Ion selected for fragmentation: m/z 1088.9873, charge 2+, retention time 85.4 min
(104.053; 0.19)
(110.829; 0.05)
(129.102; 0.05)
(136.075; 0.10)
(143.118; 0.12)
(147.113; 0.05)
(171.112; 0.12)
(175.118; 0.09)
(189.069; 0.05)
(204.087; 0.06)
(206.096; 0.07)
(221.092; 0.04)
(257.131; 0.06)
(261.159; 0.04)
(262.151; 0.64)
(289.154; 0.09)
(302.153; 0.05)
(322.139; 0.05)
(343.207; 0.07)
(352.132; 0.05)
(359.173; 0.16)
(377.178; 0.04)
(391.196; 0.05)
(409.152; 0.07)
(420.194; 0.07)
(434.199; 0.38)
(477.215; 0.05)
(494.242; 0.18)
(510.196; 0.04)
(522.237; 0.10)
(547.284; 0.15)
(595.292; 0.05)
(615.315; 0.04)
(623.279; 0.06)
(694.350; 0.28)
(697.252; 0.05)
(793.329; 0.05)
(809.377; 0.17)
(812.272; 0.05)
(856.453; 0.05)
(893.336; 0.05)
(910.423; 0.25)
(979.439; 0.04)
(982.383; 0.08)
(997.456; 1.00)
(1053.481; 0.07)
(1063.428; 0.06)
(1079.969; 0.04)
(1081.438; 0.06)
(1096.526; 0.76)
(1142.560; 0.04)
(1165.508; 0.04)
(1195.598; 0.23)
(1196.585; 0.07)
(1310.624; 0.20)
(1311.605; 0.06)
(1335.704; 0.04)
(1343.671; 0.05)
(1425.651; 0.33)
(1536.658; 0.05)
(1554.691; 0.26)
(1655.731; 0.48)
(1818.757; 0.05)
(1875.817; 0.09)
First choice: GIMGYTEDDVVSTDFIGDSR
Reliability: 0.99
Elemental formula: C92H141N23O36S; Species: Marchantia polymorpha; Measured neutral mass: 2175.960 Da
Fragment assignments: 997.456 -> y_9+, 1096.526 -> y_10+, 262.151 -> y_2+, 1655.731 -> y_15+, 434.199 -> y_4+, 1425.651 -> y_13+, 694.350 -> y_6+, 1554.691 -> y_14+, 910.423 -> y_8+, 1195.598 -> y_11+, 1310.624 -> y_12+, 104.053 -> imm M, 494.242 -> a_5+, 809.377 -> y_7+, 359.173 -> b_4+, 547.284 -> y_5+, 171.112 -> b_2+, 143.118 -> a_2+, 136.075 -> imm Y, 522.237 -> b_5+, 1875.817 -> y_17+, 175.118 -> y_1+, 982.383 -> b_9+, 1063.428 -> b_10-H2O+, 1081.438 -> b_10+, 623.279 -> b_6+, 595.292 -> a_6+, 189.069 -> internal MG, 322.139 -> internal GYT, 352.132 -> internal MGY, 302.153 -> b_3+, 377.178 -> y_3+, 261.159 -> internal FI, 979.439 -> y_9-H2O+, 221.092 -> internal GY

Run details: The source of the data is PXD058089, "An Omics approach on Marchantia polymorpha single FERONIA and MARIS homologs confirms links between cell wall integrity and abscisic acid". Sampled organism(s): Marchantia polymorpha. Sample conditions: run type: fraction series; material: thallus with rhizoids; pooled conditions: Tak-1, Tak-2, Mpfer-1, Mpmri-1; extract: strong cation exchange fractionation; fraction: SCX fraction 5. Protease for the digest: trypsin. MS instrument: Q Exactive Plus | fragmentation: HCD.